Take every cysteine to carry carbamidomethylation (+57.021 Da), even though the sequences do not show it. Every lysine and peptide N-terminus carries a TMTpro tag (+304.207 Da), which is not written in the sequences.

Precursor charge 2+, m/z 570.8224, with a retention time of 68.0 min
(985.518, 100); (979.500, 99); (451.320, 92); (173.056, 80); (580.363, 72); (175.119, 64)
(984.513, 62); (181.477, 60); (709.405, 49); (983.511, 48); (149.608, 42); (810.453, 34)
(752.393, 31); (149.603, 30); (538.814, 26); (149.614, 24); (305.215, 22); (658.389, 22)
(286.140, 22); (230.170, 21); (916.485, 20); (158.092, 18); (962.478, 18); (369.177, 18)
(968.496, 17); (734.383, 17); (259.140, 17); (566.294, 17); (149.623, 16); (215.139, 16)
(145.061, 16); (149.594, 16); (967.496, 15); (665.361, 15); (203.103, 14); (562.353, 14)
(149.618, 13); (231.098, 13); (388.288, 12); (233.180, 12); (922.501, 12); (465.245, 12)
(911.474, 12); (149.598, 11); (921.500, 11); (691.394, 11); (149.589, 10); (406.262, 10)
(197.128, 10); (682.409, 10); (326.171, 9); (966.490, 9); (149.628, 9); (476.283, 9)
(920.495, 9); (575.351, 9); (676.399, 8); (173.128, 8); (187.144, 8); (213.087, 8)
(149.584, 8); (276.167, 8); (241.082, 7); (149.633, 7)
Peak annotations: y1+ (175.119), y2+ (276.167), y4+ (476.283), y5+ (575.351), y6+ (676.399), b1+ (465.245), b2+ (566.294), b3+ (665.361), b4+ (752.393), y1-NH3+ (158.092), y2-NH3+ (259.140), y6-H2O+ (658.389), b4-H2O+ (734.383), whole tag (305.215)
Proposed sequence: CTVSLTR
Conf.: very high, 99%
Modifications: only the fixed ones
Calculated mass: 1139.6293 Da
Precursor error: +0.8 ppm
Backbone bonds with an ion: 6 of 6
Residues the ladder does not order: none

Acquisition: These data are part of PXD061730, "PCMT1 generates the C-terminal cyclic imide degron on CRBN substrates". The study's record names Homo sapiens and Mus musculus. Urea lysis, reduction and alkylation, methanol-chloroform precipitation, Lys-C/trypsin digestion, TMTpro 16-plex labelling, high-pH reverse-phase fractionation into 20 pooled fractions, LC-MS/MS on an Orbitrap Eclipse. Sample details: run type: fraction series; material: hippocampus; tmt channels: wild type and Crbn knockout mice (4 each); fraction: 10. The protease used was trypsin. Run on Orbitrap Eclipse, fragmented with HCD.